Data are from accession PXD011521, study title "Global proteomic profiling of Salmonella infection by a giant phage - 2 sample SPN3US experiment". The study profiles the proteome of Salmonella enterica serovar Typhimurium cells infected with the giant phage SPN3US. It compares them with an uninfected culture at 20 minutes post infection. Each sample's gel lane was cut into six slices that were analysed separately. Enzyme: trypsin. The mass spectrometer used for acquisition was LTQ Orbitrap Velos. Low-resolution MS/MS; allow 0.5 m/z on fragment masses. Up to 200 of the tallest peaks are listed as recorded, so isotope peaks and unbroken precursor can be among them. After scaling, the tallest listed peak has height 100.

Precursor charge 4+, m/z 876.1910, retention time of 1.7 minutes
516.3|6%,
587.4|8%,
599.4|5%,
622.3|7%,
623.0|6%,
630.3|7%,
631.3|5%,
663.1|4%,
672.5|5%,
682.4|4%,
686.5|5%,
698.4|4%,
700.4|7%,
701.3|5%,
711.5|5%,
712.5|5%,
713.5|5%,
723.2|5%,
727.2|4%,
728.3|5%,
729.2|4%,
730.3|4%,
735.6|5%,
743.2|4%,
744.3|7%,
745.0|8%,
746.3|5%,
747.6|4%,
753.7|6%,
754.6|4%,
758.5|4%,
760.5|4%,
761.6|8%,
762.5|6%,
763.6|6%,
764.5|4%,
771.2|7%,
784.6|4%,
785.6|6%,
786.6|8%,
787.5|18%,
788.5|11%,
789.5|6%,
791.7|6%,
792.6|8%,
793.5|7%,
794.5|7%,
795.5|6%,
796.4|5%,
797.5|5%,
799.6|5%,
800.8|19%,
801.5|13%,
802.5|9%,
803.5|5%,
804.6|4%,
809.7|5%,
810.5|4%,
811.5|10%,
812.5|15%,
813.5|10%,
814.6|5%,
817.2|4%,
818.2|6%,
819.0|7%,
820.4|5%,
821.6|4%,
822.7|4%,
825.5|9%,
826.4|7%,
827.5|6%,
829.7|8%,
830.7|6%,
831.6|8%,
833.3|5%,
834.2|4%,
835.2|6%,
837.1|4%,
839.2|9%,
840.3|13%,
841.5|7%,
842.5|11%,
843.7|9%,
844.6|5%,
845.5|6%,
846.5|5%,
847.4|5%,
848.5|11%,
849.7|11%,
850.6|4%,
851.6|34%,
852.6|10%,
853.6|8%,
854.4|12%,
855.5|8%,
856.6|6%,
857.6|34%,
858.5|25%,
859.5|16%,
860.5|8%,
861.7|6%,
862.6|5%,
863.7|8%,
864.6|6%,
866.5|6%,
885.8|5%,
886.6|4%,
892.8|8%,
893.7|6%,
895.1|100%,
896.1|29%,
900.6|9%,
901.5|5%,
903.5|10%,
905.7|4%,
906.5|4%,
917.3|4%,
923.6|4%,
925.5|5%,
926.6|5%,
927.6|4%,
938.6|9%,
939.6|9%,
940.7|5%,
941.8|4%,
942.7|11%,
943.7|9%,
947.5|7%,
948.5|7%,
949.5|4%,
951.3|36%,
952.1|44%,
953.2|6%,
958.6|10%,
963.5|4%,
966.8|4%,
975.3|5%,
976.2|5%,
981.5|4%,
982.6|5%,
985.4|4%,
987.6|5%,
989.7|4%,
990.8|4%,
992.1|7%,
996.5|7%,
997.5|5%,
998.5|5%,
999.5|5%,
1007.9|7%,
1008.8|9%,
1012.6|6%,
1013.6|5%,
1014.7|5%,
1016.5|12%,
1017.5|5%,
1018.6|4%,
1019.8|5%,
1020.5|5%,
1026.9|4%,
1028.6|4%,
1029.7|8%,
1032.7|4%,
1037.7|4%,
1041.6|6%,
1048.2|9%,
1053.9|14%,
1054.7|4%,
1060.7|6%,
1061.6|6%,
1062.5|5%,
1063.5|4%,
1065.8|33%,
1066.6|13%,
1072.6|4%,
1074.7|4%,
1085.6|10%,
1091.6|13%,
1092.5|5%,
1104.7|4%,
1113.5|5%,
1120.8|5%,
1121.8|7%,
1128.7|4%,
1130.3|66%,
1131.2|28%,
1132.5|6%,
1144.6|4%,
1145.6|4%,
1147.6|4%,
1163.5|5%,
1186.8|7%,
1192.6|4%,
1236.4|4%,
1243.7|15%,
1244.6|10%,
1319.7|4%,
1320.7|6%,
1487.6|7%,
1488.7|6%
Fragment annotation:
y14++ 787.5
y15++ 851.6
y16++ 895.1
y17++ 951.3
y19++ 1065.8
y22+++ 829.7
b9 903.5
b10 1016.5
b14 1487.6
b16++ 857.6
b16-H2O++ 848.5
y20++ or b11 1130.3
y22++ or b12 1243.7
b10 13C 1017.5
b14 13C 1488.7
Sequences that fit:
1) TEITANSADINIEDLISQEDVVVTLSHQGYVK (0.99)
PTMs: none
Formula: C151H245N39O56
Explained intensity: 24%
Backbone bonds with an ion: 8 of 31
Order not fixed by the main ion series: T1-D9, N11-E13, E19-K32